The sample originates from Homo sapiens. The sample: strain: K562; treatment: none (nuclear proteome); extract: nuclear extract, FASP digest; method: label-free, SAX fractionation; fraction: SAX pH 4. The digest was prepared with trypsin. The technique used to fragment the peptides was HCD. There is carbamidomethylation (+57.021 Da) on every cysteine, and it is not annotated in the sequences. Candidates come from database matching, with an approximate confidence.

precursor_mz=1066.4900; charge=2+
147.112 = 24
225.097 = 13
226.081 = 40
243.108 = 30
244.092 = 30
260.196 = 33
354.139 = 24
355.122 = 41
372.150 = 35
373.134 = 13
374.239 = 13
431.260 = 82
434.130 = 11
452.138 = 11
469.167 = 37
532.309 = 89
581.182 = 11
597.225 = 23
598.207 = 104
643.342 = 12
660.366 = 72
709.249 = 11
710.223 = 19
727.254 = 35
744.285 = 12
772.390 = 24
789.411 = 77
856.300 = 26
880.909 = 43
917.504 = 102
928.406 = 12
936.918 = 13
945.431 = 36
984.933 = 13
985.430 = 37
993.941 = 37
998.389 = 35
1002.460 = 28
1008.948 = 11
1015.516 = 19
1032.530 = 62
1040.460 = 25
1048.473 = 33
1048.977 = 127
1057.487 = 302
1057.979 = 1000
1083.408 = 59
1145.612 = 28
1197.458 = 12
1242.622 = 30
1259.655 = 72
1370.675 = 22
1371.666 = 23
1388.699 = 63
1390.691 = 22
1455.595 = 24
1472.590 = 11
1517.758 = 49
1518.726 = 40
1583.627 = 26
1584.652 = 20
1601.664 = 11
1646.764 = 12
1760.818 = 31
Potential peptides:
#1 QNENEEENLDKEQTGNLK	0.99
Mods: none
Chemical formula: C85H138N26O38
Explained intensity: 85%
Fragment annotation: {"147.112": "y1 +K", "260.196": "y2 +L", "374.239": "y3 +N", "431.260": "y4 +G", "532.309": "y5 +T", "660.366": "y6 +Q", "789.411": "y7 +E", "917.504": "y8 +K", "1032.530": "y9 +D", "1145.612": "y10 +L", "1259.655": "y11 +N", "1388.699": "y12 +E", "1646.764": "y14 +EE", "1760.818": "y15 +N", "880.909": "y15^2", "945.431": "y16^2 +E", "1002.460": "y17^2 +N", "243.108": "b2 +QN", "372.150": "b3 +E", "744.285": "b6 +NEE", "643.342": "y6-NH3", "772.390": "y7-NH3", "1242.622": "y11-NH3", "1370.675": "y12-H2O", "1371.666": "y12-NH3", "936.918": "y16-NH3^2", "993.941": "y17-NH3^2", "225.097": "b2-H2O", "226.081": "b2-NH3", "354.139": "b3-H2O", "355.122": "b3-NH3", "469.167": "b4-NH3", "597.225": "b5-H2O", "598.207": "b5-NH3", "727.254": "b6-NH3", "856.300": "b7-NH3", "1083.408": "b9-NH3", "1197.458": "b10-H2O", "1455.595": "b12-NH3", "1583.627": "b13-NH3", "1057.487": "precursor-H2O^2", "1057.979": "precursor-NH3^2", "244.092": "internal NE", "373.134": "internal ENE"}